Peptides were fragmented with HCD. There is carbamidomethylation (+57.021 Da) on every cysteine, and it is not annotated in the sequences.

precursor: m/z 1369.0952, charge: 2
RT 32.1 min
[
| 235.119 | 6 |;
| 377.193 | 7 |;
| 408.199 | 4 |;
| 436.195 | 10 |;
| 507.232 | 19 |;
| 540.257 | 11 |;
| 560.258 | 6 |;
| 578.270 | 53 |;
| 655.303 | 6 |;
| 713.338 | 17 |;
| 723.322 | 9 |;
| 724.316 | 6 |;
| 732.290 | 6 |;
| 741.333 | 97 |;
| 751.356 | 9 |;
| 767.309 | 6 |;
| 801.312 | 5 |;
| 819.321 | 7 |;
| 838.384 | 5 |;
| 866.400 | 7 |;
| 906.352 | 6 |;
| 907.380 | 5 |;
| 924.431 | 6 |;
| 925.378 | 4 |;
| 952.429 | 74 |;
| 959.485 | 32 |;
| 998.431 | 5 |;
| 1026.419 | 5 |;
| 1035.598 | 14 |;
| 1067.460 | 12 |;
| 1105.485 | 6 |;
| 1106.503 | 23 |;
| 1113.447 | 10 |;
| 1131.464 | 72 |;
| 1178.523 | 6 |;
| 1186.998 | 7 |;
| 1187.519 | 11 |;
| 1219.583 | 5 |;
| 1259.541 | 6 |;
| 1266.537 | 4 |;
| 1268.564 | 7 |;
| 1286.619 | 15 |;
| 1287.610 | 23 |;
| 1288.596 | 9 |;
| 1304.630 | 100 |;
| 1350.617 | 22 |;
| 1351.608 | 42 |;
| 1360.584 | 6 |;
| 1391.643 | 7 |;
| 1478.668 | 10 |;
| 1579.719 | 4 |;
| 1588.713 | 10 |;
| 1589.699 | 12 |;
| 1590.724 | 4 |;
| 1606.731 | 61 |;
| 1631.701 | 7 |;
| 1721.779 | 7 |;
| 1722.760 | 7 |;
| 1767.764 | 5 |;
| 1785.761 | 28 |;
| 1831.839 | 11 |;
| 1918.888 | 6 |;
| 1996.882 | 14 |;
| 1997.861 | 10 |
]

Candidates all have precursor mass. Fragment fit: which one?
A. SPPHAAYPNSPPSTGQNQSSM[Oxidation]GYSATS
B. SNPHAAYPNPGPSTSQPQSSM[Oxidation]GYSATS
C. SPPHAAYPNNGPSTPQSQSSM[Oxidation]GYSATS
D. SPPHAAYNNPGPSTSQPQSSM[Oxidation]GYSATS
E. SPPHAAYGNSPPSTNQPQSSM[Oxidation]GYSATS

Option B: SNPHAAYPNPGPSTSQPQSSM[Oxidation]GYSATS. b and y ions with a match: 7 for A, 20 for B, 10 for C, 17 for D and 11 for E.

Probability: 0.99
Fragment annotation:
y7: 732.29
y8: 819.32
y9: 906.35
y11: 1131.46
y16: 1631.70
y18: 1785.76
y25^2: 1268.56
b4: 436.20
b5: 507.23
b6: 578.27
b7: 741.33
b8: 838.38
b9: 952.43
b11: 1106.50
b14: 1391.64
b15: 1478.67
b16: 1606.73
b18: 1831.84
b19: 1918.89
b22^2: 1105.49
y8-H2O: 801.31
y11-CH4SO: 1067.46
y11-H2O: 1113.45
y18-H2O: 1767.76
b6-H2O: 560.26
b7-H2O: 723.32
b16-H2O: 1588.71
b16-NH3: 1589.70
a4: 408.20
a7: 713.34
a9: 924.43
prec-NH3^2: 1360.58
int PH: 235.12
int PHAA: 377.19
int PHAAY: 540.26